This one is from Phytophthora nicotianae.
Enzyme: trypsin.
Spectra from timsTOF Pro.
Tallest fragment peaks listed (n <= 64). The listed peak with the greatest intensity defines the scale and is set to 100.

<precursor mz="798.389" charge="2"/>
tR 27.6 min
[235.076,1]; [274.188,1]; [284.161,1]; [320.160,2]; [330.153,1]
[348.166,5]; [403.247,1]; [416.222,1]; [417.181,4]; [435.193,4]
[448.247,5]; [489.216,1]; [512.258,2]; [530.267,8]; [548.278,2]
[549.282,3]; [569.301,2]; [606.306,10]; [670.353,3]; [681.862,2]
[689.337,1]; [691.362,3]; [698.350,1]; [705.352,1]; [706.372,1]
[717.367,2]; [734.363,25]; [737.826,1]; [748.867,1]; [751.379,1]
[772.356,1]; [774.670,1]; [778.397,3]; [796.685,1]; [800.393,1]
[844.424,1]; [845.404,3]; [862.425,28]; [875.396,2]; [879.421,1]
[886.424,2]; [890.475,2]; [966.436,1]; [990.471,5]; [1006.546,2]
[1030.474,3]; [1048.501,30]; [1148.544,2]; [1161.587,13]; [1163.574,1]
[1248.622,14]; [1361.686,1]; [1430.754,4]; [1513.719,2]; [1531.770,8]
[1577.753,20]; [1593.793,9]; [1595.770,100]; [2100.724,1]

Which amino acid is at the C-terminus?
That is arginine (R).

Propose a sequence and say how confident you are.
M(ox)SLSLWQQGTC(pam)VR, fairly high, 90%

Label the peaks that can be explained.
precursor = 1595.770, y8 = 1048.501, b7 = 862.425, b6 = 734.363, y10 = 1248.622, y9 = 1161.587, y5 = 606.306, b5-H2O = 530.267, b8 = 990.471, b4-H2O = 417.181, b4 = 435.193, y4 = 549.282, b9-NH3 = 1030.474, y7-NH3 = 845.404, b10 = 1148.544, b5 = 548.278, b2 = 235.076, b3-H2O = 330.153, y2 = 274.188, b3-CH4SO = 284.161

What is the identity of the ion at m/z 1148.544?
It is b10 at m/z 1148.544: the first 10 residues (MSLSLWQQGT), charge 1+.

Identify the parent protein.
Uncharacterized protein (AM588_10011086, A0A0W8DT20), residues 126 to 138 (not unique: other genes encoding it, 13).